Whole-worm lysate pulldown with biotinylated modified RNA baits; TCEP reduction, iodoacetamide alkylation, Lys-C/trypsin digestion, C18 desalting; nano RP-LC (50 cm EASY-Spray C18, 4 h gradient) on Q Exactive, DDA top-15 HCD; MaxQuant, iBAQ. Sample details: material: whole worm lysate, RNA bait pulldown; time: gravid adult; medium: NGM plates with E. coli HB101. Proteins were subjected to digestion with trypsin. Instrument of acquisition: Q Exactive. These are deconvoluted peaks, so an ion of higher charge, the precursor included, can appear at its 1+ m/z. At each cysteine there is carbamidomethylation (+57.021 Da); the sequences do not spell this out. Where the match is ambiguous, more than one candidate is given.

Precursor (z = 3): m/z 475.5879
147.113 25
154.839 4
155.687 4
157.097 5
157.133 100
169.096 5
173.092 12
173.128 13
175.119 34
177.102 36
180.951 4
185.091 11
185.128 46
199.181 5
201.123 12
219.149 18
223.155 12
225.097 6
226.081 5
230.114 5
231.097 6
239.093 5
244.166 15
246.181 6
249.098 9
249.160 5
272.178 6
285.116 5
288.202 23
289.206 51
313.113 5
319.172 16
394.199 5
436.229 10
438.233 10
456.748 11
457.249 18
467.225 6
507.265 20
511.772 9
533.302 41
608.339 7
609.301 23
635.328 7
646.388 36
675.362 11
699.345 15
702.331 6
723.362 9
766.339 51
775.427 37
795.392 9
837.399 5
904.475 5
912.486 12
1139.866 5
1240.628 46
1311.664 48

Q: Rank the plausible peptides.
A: LAAEQHEITISGR (confidence 0.99)

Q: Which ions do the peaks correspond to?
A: a2 at 157.133; y12 at 1311.664; b2 at 185.128; y11 at 1240.628; y5 at 533.302; y7 at 775.427; y6 at 646.388; y1 at 175.119; y3 at 319.172; internal IS-CO at 173.128; internal IS at 201.123; y8 at 912.486; y8++ at 456.748; y9-H2O++ at 511.772

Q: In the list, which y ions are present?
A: y1, y3, y5, y6, y7, y8, y11 and y12.

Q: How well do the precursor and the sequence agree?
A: Error in ppm: 0.0 (calculated m/z 475.5879).